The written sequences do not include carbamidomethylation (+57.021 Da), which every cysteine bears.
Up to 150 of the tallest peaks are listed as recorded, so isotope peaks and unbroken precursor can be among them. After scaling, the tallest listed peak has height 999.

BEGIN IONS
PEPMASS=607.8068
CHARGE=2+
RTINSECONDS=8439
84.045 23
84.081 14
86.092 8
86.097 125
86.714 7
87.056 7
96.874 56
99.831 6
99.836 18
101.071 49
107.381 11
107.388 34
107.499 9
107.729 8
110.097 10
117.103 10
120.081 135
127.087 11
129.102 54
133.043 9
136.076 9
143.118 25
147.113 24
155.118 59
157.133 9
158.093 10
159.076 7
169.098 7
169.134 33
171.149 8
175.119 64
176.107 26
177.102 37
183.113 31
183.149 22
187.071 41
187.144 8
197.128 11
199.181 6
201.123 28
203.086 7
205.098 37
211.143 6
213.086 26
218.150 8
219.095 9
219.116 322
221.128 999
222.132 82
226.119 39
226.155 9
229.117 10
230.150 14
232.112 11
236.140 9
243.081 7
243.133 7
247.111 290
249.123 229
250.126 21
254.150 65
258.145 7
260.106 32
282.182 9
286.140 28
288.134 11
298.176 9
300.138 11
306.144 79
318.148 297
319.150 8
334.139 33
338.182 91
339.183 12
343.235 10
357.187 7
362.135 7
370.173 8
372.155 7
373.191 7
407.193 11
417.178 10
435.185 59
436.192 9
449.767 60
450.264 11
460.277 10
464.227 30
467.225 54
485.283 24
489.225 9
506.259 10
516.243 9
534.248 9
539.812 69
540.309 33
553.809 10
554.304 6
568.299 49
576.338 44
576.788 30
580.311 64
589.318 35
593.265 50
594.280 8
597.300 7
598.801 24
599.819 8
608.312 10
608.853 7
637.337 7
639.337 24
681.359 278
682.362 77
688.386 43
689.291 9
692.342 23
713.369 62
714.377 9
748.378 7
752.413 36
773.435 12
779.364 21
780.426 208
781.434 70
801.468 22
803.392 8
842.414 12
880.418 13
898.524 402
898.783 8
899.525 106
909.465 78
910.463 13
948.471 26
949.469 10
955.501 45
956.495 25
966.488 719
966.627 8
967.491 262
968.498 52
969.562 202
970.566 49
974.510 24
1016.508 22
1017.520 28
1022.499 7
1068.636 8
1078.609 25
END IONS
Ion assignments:
a2	221.128
y8	966.488
y5	681.359
y8 13C	967.491
b2	249.123
y6	780.426
immonium F	120.081
immonium L/I	86.097
y2	338.182
a2 13C	222.132
b3	306.144
y7	909.465
y5 13C	682.362
y6 13C	781.434
y1	175.119
y4	580.311
b4	435.185
y3	467.225
y8 13C2	968.498
GE internal	187.071
FG internal	205.098
FG-CO internal	177.102
FGE internal	334.139
VT-H2O internal	183.113
VT internal	201.123
GEV internal	286.140
y8-H2O	948.471
p-H2O^2+	598.801
immonium E-H2O	84.045
b2 13C	250.126
y7 13C	910.463
y2 13C	339.183
b3-H2O	288.134
a4	407.193
EV internal	229.117
a5	506.259
b4-H2O	417.178
y8-H2O 13C	949.469
y1-NH3	158.093
immonium Y	136.076
b5	534.248
b5-H2O	516.243
b4 13C	436.192
LE internal	243.133
b7	748.378
GE-CO internal	159.076
Plausible peptides: {"TFGEVTLEYR": 0.99}
Chemical formula: C55H83N13O18; Cleavages seen: 8 of 9; Observed mass: 1213.599 Da
Another precursor seems to contribute: M[Oxidation]VAPIVEEIAK/2 at m/z 608.34, with y1 147.113, y2 218.150, b2 247.111, b3 318.148, y4 460.277, y5 589.318, y6 688.386, y7 801.468, y8 898.524, y9 969.562, y10 1068.636

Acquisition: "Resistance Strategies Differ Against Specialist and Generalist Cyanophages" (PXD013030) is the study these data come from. Experimental condition: organism: Synechococcus; treatment: cyanophage infection. Digestion protease: trypsin. Fragmentation: HCD; instrument: Q Exactive.